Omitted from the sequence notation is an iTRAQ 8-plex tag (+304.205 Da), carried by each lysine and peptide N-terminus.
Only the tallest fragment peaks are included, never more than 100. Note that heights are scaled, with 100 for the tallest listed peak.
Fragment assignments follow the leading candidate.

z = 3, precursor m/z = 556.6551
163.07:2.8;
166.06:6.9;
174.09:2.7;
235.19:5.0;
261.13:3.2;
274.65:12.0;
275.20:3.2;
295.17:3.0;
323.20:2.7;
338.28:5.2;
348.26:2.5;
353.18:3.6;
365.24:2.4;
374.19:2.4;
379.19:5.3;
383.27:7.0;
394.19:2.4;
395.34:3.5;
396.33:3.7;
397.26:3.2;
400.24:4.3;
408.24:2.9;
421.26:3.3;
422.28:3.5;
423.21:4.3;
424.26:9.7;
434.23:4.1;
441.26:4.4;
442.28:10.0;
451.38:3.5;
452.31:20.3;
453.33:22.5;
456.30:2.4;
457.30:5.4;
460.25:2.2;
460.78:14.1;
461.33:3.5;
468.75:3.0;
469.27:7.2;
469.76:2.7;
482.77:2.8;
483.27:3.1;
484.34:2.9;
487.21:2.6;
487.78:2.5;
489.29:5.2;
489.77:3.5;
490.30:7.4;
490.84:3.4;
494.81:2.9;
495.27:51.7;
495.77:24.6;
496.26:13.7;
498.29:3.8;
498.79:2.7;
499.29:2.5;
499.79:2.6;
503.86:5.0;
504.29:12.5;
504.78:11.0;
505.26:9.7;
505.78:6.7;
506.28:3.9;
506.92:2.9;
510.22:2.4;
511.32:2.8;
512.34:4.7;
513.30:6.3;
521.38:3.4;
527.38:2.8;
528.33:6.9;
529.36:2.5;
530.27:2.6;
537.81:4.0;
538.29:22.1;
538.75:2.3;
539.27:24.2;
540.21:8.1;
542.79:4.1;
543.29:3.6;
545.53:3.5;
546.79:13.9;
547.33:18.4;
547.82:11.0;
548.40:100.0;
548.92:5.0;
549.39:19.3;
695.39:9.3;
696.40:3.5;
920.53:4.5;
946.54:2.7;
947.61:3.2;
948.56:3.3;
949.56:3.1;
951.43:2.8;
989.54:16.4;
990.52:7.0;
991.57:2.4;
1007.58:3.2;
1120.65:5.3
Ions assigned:
y1+: 451.38
y2+: 548.40
b3+: 695.39
b5+: 920.53
b5++: 460.78
b6+: 1007.58
b6++: 504.29
b6-H2O+: 989.54
b6-H2O++: 495.27
y2++ or b2++: 274.65
b3+ 13C: 696.40
b6-H2O+ 13C: 990.52
ID: ENFPQSLPK
How sure: secure, 99%
PTMs: only the fixed ones
Calculated mass: 1666.9504 Da
Intensity explained: 32%
Backbone bonds with an ion: 5 of 8
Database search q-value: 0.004
Protein match: Phosphatidylinositol 4,5-bisphosphate 3-kinase catalytic subunit beta isoform (Pik3cb, Q8BTI9)
Protein positions: 561-569
Precursor neutral mass: 1666.943 Da
Residues whose order the peaks leave open: E1-F3, P4-Q5

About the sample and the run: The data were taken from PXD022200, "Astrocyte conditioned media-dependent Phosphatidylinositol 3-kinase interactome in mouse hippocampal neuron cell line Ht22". This one is from Mus musculus. The study asks which proteins bind neuronal PI3K in response to astrocyte-secreted signals. Recorded for this sample: strain: Ht22; material: cells; extract: PI3K p85 immunoprecipitate; mixed channels: astrocyte conditioned media x3, cell-free media x3, blocking-peptide negative control. The protease here was trypsin. The instrument in this experiment was Orbitrap Fusion; ions were fragmented by CID. Fragment masses are of low resolution, good to about 0.5 m/z.